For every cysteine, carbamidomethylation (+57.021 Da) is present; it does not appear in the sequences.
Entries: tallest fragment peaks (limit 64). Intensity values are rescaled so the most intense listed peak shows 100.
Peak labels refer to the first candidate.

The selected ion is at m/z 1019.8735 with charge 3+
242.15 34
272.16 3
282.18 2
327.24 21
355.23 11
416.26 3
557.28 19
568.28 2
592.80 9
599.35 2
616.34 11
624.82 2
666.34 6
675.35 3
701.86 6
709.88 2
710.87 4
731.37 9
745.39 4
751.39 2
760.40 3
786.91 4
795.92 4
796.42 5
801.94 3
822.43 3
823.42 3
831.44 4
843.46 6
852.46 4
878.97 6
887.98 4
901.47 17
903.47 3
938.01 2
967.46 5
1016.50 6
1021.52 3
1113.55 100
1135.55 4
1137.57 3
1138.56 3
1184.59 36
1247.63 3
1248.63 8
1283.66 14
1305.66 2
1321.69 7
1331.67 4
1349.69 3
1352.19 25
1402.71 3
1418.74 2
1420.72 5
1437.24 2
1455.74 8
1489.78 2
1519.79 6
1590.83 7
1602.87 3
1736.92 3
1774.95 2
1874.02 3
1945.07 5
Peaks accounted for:
y3	416.26
y5	616.34
y6	731.37
y8	901.47
y9	1016.50
y10	1113.55
y10^2	557.28
y11	1184.59
y11^2	592.80
y12	1283.66
y14	1455.74
y17	1736.92
y27^2	1352.19
y29^2	1437.24
b3	242.15
b4	355.23
b14	1321.69
b15	1418.74
b15^2	709.88
b16	1489.78
b16^2	745.39
b17	1602.87
b17^2	801.94
b18^2	852.46
b19	1774.95
b19^2	887.98
b20	1874.02
b21	1945.07
y18-18^2	903.47
b18-18^2	843.46
b19-18^2	878.97
a4	327.24
int(TAV)	272.16
int(PAI)	282.18
ID: AIGLPLFAAEGHGSPAITAVAPDGIDAEQLR
Confidence: 0.99
Modified residues: none; Precursor mass error: +1.8 ppm; Cleavages seen: 16 of 30; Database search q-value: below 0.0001

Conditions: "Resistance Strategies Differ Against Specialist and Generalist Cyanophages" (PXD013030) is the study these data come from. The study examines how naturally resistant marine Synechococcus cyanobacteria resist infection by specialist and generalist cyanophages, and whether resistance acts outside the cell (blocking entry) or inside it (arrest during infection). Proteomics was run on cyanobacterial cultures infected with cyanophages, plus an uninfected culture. Conditions of this sample: organism: Synechococcus; treatment: cyanophage infection. Enzyme: trypsin. Peptides were fragmented with HCD and the spectra were recorded on Q Exactive.